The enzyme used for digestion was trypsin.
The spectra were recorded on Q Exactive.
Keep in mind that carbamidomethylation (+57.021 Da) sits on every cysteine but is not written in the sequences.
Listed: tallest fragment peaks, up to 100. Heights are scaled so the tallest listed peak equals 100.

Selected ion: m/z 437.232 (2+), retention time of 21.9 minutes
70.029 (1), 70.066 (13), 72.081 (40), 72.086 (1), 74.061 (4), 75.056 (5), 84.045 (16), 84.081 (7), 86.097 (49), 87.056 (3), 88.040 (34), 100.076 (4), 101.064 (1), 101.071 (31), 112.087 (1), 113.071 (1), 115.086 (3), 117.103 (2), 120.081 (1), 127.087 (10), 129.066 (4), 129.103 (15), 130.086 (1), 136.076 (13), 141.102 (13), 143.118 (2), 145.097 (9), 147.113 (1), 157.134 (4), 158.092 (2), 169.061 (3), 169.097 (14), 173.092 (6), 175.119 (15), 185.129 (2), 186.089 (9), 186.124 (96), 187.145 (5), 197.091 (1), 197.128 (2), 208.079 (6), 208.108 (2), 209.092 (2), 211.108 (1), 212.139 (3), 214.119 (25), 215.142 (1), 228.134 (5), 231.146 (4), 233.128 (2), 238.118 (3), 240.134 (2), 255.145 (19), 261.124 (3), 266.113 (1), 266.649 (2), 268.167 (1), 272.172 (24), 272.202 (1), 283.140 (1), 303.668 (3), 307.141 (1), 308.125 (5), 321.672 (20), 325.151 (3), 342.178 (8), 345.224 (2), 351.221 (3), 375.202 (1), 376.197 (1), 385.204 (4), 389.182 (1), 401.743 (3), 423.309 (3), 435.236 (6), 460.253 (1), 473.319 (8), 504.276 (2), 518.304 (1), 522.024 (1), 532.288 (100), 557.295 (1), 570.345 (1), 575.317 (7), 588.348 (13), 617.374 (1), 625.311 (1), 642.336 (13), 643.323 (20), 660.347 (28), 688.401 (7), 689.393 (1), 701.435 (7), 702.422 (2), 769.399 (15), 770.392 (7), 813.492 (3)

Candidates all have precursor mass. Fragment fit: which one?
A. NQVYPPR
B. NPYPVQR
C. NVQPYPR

Answer: C

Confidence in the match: 95%
Annotation:
* 532.288 = y4
* 186.124 = a2
* 72.081 = Imm-V
* 101.071 = Imm-Q
* 660.347 = y5
* 214.119 = b2
* 272.172 = y2
* 643.323 = y5-NH3
* 255.145 = y2-NH3
* 84.045 = Imm-Q-NH3
* 175.119 = y1
* 70.066 = Imm-P
* 136.076 = Imm-Y
* 342.178 = b3
* 435.236 = y3
* 228.134 = internal VQ
* 87.056 = a1
* 261.124 = internal PY
* 325.151 = b3-NH3
* 233.128 = internal PY-CO
* 266.649 = y4^2+
* 158.092 = y1-NH3
* 389.182 = internal QPY
* 112.087 = Imm-R-NH3
* 197.091 = b2-NH3